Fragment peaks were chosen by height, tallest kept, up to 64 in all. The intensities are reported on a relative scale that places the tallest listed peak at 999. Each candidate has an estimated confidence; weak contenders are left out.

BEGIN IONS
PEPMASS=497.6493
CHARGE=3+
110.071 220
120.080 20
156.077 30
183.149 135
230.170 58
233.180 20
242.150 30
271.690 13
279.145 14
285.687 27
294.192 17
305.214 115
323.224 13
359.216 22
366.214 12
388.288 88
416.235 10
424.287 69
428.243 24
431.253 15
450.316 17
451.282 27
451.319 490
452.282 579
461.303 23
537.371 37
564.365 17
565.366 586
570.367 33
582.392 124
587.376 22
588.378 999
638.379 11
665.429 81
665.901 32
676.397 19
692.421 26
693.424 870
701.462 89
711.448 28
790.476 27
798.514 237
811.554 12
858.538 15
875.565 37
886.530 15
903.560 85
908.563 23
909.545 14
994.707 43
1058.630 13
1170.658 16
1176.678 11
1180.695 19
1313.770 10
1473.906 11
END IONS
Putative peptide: [TMTpro]-FLQPIHK[TMTpro]
Conf.: confident
Modified residues: a TMTpro tag on the N-terminus and a TMTpro tag on K7; Elemental formula: C59[13C]14H117N13[15N]4O15; Calculated monoisotopic mass: 1489.9266 Da; Mass error: -0.4 ppm; Share of listed intensity explained: 82%; Backbone bonds with an ion: 6 of 6; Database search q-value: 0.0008; Species: Mus musculus; Precursor neutral mass: 1489.926 Da; Order taken from the database: none
Assignments: 451.319 (y1+) | 588.378 (y2+) | 701.462 (y3+) | 798.514 (y4+) | 452.282 (b1+) | 565.366 (b2+) | 693.424 (b3+) | 790.476 (b4+) | 903.560 (b5+) | 570.367 (y2-H2O+) | 909.545 (y5-NH3+) | 676.397 (b3-NH3+) | 886.530 (b5-NH3+) | 424.287 (a1+) | 537.371 (a2+) | 665.429 (a3+) | 875.565 (a5+) | 242.150 (int. LQ) | 110.071 (imm(H)) | 120.080 (imm(F)) | 305.214 (whole tag)

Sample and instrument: The specimen is from Mus musculus. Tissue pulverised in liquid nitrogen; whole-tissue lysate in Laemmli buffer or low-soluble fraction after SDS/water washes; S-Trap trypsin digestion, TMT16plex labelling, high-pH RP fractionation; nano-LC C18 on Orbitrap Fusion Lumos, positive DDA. Recorded for this sample: strain: C57BL/6J; genotype: wild type; mixed in run: ages 6, 15, 24 and 30 months. enzyme=trypsin. The instrument used was Orbitrap Fusion Lumos.